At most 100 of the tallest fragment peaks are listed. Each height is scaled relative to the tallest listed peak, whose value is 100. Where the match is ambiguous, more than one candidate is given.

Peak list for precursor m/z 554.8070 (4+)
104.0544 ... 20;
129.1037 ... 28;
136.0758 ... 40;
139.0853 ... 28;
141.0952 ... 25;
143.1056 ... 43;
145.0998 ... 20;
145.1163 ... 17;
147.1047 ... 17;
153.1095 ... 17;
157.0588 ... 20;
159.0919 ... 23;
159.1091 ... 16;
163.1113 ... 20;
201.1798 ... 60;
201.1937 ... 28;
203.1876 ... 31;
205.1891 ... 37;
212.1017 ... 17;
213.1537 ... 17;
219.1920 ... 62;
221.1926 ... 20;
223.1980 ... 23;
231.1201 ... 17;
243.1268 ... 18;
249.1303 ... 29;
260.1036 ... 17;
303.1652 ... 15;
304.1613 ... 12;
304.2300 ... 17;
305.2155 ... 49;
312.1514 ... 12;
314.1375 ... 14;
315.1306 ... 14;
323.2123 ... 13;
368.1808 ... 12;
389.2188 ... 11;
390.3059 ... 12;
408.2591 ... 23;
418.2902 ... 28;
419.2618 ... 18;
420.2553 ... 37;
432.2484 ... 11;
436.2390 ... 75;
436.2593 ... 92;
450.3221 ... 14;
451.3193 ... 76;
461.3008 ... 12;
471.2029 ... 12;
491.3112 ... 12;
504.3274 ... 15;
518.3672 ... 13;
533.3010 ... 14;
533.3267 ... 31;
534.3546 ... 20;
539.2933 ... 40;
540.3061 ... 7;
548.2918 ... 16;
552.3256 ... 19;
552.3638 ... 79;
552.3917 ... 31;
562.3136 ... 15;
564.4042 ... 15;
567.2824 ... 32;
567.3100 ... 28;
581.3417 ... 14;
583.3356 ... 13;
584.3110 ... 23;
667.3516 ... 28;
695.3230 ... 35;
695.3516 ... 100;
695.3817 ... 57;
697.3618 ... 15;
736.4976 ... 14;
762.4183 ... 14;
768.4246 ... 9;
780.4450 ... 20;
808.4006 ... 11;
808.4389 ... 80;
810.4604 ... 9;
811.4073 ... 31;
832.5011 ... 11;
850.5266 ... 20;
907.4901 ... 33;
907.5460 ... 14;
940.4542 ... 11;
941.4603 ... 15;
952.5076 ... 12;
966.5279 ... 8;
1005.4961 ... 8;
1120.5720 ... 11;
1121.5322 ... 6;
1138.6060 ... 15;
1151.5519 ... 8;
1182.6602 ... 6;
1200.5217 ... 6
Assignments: 451.3193 = y1; 552.3638 = y2; 736.4976 = y4; 850.5266 = y5; 436.2593 = b1; 567.2824 = b2; 695.3516 = b3; 808.4389 = b4; 907.4901 = b5; 1138.6060 = b8; 534.3546 = y2-18; 1120.5720 = b8-18; 408.2591 = a1; 539.2933 = a2; 667.3516 = a3; 780.4450 = a4; 315.1306 = internal-ENA; 104.0544 = imm. M; 305.2155 = cleaved tag
Call: [iTRAQ8plex]-MMQLVSSGVENALTK[iTRAQ8plex]
Match confidence: 99%
Alternatives: nothing close
Modifications: an iTRAQ 8-plex tag on the N-terminus and an iTRAQ 8-plex tag on K15
Chemical formula: C81[13C]14H166N24[15N]2O29S2
Calculated mass: 2215.2166 Da
Error: -8.0 ppm
Matched intensity: 33%
Bond coverage: 10 of 14
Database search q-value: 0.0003
Protein: Perilipin (PLIN2, A0ABI7YFT5)
Location: 168-182
Species: Felis catus
Measured neutral mass: 2215.199 Da

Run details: Sample species: Felis catus. Digestion enzyme: trypsin. The mass spectrometer was TripleTOF 5600.